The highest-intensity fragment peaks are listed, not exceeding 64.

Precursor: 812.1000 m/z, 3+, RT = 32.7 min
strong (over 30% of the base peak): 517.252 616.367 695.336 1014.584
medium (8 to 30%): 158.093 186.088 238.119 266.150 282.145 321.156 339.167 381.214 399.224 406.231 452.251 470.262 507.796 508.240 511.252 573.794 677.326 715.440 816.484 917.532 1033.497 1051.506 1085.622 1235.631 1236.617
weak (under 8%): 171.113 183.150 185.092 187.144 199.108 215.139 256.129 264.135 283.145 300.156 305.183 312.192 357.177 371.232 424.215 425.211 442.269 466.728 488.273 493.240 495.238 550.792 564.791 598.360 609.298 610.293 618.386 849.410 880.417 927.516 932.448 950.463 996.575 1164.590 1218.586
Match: [Carbamidomethyl]-GAPPAGTSPSPGTTLAPTTVPITSAK (toss-up, 40%)
Precursor neutral mass: 2433.278 Da
Fragment ions: 305.183: y3 | 406.231: y4 | 616.367: y6 | 715.440: y7 | 816.484: y8 | 917.532: y9 | 1014.584: y10 | 507.796: y10^2 | 1085.622: y11 | 186.088: b2 | 609.298: b7 | 880.417: b10 | 598.360: y6-18 | 996.575: y10-18 | 1218.586: b14-18 | 158.093: a2 | 171.113: int. PT-28 | 185.092: int. SP | 187.144: int. TL-28 | 199.108: int. PT | 215.139: int. TL | 238.119: int. PGT-18 | 256.129: int. PGT | 264.135: int. PSP-18 | 266.150: int. APP | 282.145: int. PSP | 300.156: int. PTT | 312.192: int. PIT | 339.167: int. PSPG | 357.177: int. PGTT | 399.224: int. PTTV | 470.262: int. PGTTL | 511.252: int. PPAGTS

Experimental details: Sample from Homo sapiens. The study quantifies dehydroalanine and dehydrobutyrine modifications on human lens proteins as a function of donor age and age-related nuclear cataract. Lenses from donors of different age groups, with or without cataract, were dissected into regions and fractionated by solubility before label-free proteomics. The sample: material: lens fiber cells; extract: urea-insoluble fraction. Proteolysis: trypsin. Tandem mass spectra were obtained on Q Exactive by means of HCD fragmentation.